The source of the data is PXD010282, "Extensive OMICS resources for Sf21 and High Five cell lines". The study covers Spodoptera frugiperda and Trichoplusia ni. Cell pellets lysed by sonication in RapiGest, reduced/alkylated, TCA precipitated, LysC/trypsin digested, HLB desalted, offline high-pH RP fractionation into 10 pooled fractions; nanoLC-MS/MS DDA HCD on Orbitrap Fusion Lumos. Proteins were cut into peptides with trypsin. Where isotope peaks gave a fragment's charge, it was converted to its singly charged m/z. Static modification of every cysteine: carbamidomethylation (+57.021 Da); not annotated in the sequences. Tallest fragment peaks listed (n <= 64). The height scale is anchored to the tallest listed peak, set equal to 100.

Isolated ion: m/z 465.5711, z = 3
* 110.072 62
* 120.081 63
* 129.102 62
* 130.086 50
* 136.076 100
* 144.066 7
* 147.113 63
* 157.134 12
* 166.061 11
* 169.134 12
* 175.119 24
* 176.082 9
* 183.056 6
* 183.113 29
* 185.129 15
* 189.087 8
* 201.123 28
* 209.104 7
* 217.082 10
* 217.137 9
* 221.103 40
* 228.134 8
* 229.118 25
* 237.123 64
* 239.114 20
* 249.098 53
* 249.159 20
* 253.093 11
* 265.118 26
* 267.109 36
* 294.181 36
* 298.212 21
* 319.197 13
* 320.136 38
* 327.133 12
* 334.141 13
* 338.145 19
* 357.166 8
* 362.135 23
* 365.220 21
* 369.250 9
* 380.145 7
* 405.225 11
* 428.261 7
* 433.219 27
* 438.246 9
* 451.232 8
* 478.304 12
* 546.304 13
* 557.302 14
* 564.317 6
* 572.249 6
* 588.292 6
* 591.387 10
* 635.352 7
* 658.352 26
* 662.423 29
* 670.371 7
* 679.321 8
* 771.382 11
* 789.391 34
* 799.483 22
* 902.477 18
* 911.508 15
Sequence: LDTYLMTTHTAK - confident, 99%
Mods: none | Formula: C61H99N15O20S | Monoisotopic mass: 1393.6912 Da | Backbone bonds with an ion: 7 of 11 | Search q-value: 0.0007 | Observed mass: 1393.691 Da
Interpreted peaks:
* 110.072 62 = imm H
* 120.081 63 = ?
* 129.102 62 = y1-H2O
* 130.086 50 = y1-NH3
* 136.076 100 = imm Y
* 144.066 7 = ?
* 147.113 63 = y1
* 157.134 12 = ?
* 166.061 11 = ?
* 169.134 12 = ?
* 175.119 24 = ?
* 176.082 9 = ?
* 183.056 6 = ?
* 183.113 29 = ?
* 185.129 15 = ?
* 189.087 8 = ?
* 201.123 28 = a2
* 209.104 7 = ?
* 217.082 10 = ?
* 217.137 9 = ?
* 221.103 40 = ?
* 228.134 8 = ?
* 229.118 25 = b2
* 237.123 64 = ?
* 239.114 20 = ?
* 249.098 53 = ?
* 249.159 20 = ?
* 253.093 11 = ?
* 265.118 26 = ?
* 267.109 36 = ?
* 294.181 36 = ?
* 298.212 21 = ?
* 319.197 13 = y3
* 320.136 38 = ?
* 327.133 12 = ?
* 334.141 13 = int(MTT)
* 338.145 19 = ?
* 357.166 8 = ?
* 362.135 23 = int(DTY-H2O)
* 365.220 21 = ?
* 369.250 9 = ?
* 380.145 7 = int(DTY)
* 405.225 11 = ?
* 428.261 7 = ?
* 433.219 27 = ?
* 438.246 9 = y4-H2O
* 451.232 8 = ?
* 478.304 12 = ?
* 546.304 13 = ?
* 557.302 14 = y5
* 564.317 6 = ?
* 572.249 6 = ?
* 588.292 6 = ?
* 591.387 10 = ?
* 635.352 7 = ?
* 658.352 26 = y6
* 662.423 29 = ?
* 670.371 7 = ?
* 679.321 8 = ?
* 771.382 11 = y7-H2O
* 789.391 34 = y7
* 799.483 22 = ?
* 902.477 18 = y8
* 911.508 15 = ?